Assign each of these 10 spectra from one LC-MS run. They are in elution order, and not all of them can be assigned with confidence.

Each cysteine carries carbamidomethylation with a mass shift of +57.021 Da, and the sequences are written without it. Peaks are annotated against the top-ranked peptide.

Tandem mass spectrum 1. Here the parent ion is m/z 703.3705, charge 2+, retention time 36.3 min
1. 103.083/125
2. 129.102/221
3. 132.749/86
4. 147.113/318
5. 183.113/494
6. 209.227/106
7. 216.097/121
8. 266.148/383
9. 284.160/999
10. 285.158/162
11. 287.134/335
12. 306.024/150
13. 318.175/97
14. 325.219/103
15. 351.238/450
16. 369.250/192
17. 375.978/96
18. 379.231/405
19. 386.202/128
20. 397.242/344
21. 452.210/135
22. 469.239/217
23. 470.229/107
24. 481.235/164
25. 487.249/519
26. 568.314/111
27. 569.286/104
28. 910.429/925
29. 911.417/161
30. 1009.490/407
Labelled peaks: 147.113 is y1, 318.175 is y3, 481.235 is y4, 910.429 is y8, 1009.490 is y9, 183.113 is b2, 284.160 is b3, 397.242 is b4, 129.102 is y1-H2O, 266.148 is b3-H2O, 379.231 is b4-H2O, 369.250 is a4
Best hit: (+26)-VGTLVGEDKYGNK [85%] or something unlisted [15%]
Mods: an acetaldehyde adduct on the N-terminus
Matched intensity: 61%
Source protein: NADH dehydrogenase [ubiquinone] 1 alpha subcomplex subunit 12 (NDUFA12, Q9UI09)
Organism: Homo sapiens
Order taken from the database: V1-G2, G6-K9, G11-N12

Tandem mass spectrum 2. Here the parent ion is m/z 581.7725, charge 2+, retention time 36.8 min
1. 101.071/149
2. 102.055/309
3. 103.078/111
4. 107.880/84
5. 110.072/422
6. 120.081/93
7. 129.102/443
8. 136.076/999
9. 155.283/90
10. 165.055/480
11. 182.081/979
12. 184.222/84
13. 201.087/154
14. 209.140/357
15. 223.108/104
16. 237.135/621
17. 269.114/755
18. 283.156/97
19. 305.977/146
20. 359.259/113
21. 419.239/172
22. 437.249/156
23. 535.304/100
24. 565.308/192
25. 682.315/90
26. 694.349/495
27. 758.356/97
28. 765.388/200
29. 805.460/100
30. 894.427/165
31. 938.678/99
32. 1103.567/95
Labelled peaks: 182.081 is y1, 269.114 is y2, 237.135 is b2, 437.249 is b4, 565.308 is b5, 283.156 is b5 2+, 694.349 is b6, 765.388 is b7, 894.427 is b8, 419.239 is b4-H2O, 209.140 is a2, 201.087 is int(EA), 101.071 is immonium Q, 102.055 is immonium E, 110.072 is immonium H, 136.076 is immonium Y
Best hit: HVSIQEAESY [99%]
Mods: none
Matched intensity: 73%
Source protein: Ras-related protein Rab-21 (RAB21, Q9UL25)
Organism: Homo sapiens
Order taken from the database: H1-V2, S3-I4

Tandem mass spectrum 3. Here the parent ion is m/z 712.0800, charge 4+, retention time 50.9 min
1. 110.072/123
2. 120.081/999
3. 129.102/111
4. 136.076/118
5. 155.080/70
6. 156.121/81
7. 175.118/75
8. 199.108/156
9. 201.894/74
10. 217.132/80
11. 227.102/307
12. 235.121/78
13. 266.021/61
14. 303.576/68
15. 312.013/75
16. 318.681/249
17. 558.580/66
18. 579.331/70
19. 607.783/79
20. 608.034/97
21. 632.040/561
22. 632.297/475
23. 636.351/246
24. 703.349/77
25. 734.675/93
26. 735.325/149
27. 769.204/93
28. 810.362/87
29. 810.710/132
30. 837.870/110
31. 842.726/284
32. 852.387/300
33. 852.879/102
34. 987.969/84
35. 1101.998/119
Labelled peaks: 175.118 is y1, 579.331 is y5, 636.351 is y6, 318.681 is y6 2+, 735.325 is y13 2+, 852.387 is y15 2+, 1101.998 is y19 2+, 810.362 is y21 3+, 842.726 is y22 3+, 155.080 is b2-H2O, 199.108 is int(PE-CO), 227.102 is int(PE), 235.121 is int(PH), 110.072 is immonium H, 120.081 is immonium F, 136.076 is immonium Y
Best hit: ATFPPEWAQ(deam)LPHHDSYDSEGPHGLR [60%] or ATFPPEWAQLPHHDSYDSEGPHGLR as its M+1 isotope [25%] or something unlisted [15%]
Source protein: Gamma-glutamylaminecyclotransferase (GGACT, Q9BVM4)
Organism: Homo sapiens

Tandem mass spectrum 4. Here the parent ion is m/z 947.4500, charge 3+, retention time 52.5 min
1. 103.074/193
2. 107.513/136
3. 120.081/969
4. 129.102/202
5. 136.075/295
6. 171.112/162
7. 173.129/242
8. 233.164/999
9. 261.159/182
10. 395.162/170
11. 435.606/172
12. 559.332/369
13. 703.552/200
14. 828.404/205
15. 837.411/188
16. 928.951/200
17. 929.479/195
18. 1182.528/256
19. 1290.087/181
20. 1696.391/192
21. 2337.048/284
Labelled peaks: 559.332 is y4, 837.411 is y6, 1182.528 is y18 2+, 1290.087 is y20 2+, 261.159 is b2, 233.164 is a2, 120.081 is immonium F, 136.075 is immonium Y
Best hit: FLSQDQINEYKECFSLYDKQQR as its M+1 isotope [60%] or something unlisted [40%]

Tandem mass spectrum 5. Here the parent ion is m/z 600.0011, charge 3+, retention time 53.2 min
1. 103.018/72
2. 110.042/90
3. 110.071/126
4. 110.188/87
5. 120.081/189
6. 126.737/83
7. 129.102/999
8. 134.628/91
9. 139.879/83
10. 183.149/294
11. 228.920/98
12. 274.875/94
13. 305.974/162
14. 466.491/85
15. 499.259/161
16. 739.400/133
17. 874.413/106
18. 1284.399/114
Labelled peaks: 129.102 is b2 2+, 110.071 is immonium H
Best hit: KKEVHVLCLGLDNSGK as its M+1 isotope [40%] or something unlisted [60%]

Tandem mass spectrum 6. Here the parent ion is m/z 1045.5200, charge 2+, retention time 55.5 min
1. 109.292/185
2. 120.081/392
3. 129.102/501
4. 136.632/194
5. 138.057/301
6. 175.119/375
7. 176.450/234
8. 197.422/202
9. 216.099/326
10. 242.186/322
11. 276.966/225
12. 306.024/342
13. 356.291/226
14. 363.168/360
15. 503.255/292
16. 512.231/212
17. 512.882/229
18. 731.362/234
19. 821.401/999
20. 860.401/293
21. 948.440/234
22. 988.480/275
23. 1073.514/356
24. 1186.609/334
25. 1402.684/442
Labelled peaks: 175.119 is y1, 503.255 is y4, 731.362 is y6, 860.401 is y7, 1073.514 is y9, 1186.609 is y10, 1402.684 is y12, 988.480 is y16 2+, 242.186 is b2
Best hit: LKWMQSELNVEEVVNDR as its M+1 isotope [98%]
Mods: none
Matched intensity: 36%
Source protein: Protein MIX23 (MIX23, Q4VC31)
Organism: Homo sapiens
Order taken from the database: W3-Q5, S6-E7, N9-V10, E12-V13, V14-D16

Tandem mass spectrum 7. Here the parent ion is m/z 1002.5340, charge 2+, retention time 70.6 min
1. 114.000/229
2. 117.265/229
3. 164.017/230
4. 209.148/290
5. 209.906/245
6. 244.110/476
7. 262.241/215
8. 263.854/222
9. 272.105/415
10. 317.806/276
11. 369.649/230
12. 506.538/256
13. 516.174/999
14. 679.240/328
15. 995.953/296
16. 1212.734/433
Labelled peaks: 1212.734 is y11, 272.105 is b2, 516.174 is b4, 679.240 is b5, 244.110 is a2
Best hit: (+26)-NMEDYLQALNISLAVRK [35%] or something unlisted [65%]

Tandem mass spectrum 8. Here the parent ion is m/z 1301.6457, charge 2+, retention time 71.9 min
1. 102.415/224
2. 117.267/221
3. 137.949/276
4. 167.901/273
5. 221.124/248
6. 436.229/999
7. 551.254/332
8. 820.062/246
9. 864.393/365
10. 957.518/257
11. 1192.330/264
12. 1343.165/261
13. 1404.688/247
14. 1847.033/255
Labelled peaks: 436.229 is y4, 551.254 is y5, 864.393 is y8, 1404.688 is y13
Best hit: GDLEQLTSLLQNNVNVNAQN(deam)GFGR [60%] or something unlisted [40%]

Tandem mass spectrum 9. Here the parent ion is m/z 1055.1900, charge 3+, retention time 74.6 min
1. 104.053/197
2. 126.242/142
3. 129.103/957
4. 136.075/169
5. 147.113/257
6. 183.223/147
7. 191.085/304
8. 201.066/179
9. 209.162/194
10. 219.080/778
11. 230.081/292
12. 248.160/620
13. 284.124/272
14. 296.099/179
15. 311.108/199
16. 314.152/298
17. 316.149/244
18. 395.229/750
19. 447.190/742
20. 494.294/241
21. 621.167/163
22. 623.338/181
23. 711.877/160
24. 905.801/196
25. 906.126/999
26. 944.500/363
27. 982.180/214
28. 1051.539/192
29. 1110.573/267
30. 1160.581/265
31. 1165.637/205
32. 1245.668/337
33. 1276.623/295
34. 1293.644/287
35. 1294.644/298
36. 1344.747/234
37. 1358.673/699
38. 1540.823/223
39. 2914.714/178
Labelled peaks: 147.113 is y1, 248.160 is y2, 395.229 is y3, 494.294 is y4, 623.338 is y5, 1051.539 is y9, 1293.644 is y11, 219.080 is b2, 447.190 is b4, 129.103 is y1-H2O, 1276.623 is y11-NH3, 201.066 is b2-H2O, 314.152 is b3-H2O, 191.085 is a2, 284.124 is int(DPA), 316.149 is int(SLD), 104.053 is immonium M, 1294.644 is y11 isotope
Best hit: MSLDPADLTHDTTGLTAKELEALDEVFTK as its M+2 isotope [90%]
Mods: none
Matched intensity: 55%
Source protein: Neudesin (NENF, Q9UMX5)
Organism: Homo sapiens
Order taken from the database: M1-S2, L3-D4, P5-K18, E19-L20, E21-D24

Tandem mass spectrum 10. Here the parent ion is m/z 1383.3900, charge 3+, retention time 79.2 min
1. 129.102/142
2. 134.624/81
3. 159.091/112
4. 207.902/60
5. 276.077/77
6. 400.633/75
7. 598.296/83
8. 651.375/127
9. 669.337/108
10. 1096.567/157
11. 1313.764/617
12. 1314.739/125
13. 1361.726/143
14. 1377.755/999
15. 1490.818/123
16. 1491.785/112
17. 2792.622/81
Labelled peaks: 598.296 is y4, 669.337 is y5, 1096.567 is y10, 1377.755 is y13, 1490.818 is y14, 159.091 is immonium W
Best hit: LNKPPETLITTIDSSSSWWTNWVIPAISAVAVALM(ox)YR as its M+1 isotope [40%] or LN(deam)KPPETLITTIDSSSSWWTNWVIPAISAVAVALM(ox)YR [10%] or LNKPPETLITTIDSSSSWWTN(deam)WVIPAISAVAVALM(ox)YR [10%] or something unlisted [40%]

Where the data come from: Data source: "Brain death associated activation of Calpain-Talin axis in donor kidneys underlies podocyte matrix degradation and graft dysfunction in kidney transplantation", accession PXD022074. The sample comes from Homo sapiens. The sample: run type: fraction series; material: kidney cortex biopsy, pooled; fraction: gel slice 22. Protein cleavage by trypsin. Analysis was carried out on Q Exactive HF.